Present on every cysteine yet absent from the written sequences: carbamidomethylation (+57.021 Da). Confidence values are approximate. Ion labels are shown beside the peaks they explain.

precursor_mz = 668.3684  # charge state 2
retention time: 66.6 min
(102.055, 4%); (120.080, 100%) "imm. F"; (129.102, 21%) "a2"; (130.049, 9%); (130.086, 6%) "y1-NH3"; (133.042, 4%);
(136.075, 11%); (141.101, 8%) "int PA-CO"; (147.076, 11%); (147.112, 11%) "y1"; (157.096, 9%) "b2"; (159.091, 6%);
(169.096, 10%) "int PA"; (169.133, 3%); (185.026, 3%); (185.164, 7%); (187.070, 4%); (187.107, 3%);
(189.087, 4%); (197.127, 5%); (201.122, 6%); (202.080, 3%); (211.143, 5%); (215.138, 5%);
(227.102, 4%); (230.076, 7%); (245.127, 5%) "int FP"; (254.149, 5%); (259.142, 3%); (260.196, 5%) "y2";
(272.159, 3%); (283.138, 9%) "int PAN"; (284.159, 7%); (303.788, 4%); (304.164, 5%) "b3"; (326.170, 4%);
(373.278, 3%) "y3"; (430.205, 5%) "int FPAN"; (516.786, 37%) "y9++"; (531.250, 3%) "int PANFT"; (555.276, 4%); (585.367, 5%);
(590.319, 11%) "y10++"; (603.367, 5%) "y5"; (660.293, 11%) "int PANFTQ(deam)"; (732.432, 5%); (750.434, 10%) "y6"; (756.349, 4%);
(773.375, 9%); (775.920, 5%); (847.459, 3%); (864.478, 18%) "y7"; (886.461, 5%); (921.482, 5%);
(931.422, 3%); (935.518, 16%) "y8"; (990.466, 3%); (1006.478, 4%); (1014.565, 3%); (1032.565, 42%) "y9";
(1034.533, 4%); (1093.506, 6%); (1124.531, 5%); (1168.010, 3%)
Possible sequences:
- GVFPANFTQ(deam)IIK (0.98)
Calculated monoisotopic mass: 1334.7234 Da
Stretches of unproven order: G1-V2, T8-Q9

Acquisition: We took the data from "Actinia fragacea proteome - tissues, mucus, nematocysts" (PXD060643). Species of origin: Actinia fragacea. Digestion protease: trypsin. Mass spectrometer Q Exactive HF, fragmentation HCD.